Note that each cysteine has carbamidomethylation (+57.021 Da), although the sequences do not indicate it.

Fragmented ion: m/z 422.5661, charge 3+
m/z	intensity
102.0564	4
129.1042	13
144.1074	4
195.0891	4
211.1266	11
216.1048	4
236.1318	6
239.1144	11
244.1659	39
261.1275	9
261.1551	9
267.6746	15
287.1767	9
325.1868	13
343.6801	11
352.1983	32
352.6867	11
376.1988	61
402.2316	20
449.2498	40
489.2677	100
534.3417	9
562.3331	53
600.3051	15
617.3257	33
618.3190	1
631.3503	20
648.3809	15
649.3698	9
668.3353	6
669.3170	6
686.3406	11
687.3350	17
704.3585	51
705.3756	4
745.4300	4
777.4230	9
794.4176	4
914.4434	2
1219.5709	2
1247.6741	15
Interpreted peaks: [(236.13, "y_5-H2O²⁺"), (239.11, "b_2"), (244.17, "y_2"), (325.19, "b_6²⁺"), (343.68, "y_7-H2O²⁺"), (352.20, "b_3"), (352.69, "y_7²⁺"), (402.23, "y_4"), (449.25, "b_4"), (489.27, "y_5"), (534.34, "a_5"), (562.33, "b_5"), (600.31, "y_6-NH3"), (617.33, "y_6"), (631.35, "b_6-H2O"), (649.37, "b_6"), (686.34, "y_7-H2O"), (687.34, "y_7-NH3"), (704.36, "y_7"), (777.42, "b_7")]
Peptide call: THLPISQSSAPK - near certain, 99%
Molecular formula: C55H92N16O18; Mass error: -0.9 ppm; Cleavages seen: 8 of 11; Precursor neutral mass: 1264.676 Da; Order not fixed by the main ion series: T1-H2, S9-A10, P11-K12

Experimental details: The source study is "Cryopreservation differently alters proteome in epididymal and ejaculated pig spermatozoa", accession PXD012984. Species of origin: Sus scrofa domesticus. Sample details: material: spermatozoa. Proteolysis was carried out with trypsin. The experiment used TripleTOF 5600 as its mass spectrometer.